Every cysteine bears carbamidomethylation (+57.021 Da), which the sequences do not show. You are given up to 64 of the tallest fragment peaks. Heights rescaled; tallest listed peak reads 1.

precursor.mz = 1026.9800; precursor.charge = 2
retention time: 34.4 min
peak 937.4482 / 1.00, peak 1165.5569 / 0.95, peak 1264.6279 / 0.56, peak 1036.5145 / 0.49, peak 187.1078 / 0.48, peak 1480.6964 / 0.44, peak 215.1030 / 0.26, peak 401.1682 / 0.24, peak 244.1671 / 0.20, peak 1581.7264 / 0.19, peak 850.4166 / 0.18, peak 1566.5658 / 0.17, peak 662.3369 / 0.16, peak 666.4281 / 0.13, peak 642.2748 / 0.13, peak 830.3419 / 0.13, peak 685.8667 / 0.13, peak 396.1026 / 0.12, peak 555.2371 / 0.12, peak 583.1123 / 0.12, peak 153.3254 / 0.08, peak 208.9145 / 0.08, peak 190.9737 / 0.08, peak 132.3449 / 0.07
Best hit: DVADATSEVEVSSTSETTPK
Match confidence: 0.99
Elemental formula: C83H137N21O39
Theoretical neutral mass: 2051.9383 Da
Share of listed intensity explained: 80%
From protein: E3 SUMO-protein ligase RanBP2 (RANBP2, P49792)
Residues: 2487-2506
Precursor neutral mass: 2051.945 Da
Fragment matches:
peak 937.4482 / 1.00 y9, peak 1165.5569 / 0.95 y11, peak 1264.6279 / 0.56 y12, peak 1036.5145 / 0.49 y10, peak 187.1078 / 0.48 a2, peak 1480.6964 / 0.44 y14, peak 215.1030 / 0.26 b2, peak 401.1682 / 0.24 b4, peak 244.1671 / 0.20 y2, peak 1581.7264 / 0.19 ?, peak 850.4166 / 0.18 y8, peak 1566.5658 / 0.17 ?, peak 662.3369 / 0.16 y6, peak 666.4281 / 0.13 ?, peak 642.2748 / 0.13 b7-18, peak 830.3419 / 0.13 ?, peak 685.8667 / 0.13 ?, peak 396.1026 / 0.12 ?, peak 555.2371 / 0.12 b6-18, peak 583.1123 / 0.12 ?, peak 153.3254 / 0.08 ?, peak 208.9145 / 0.08 ?, peak 190.9737 / 0.08 ?, peak 132.3449 / 0.07 ?

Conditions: Sample organism: Homo sapiens. Tandem mass spectra were obtained by HCD.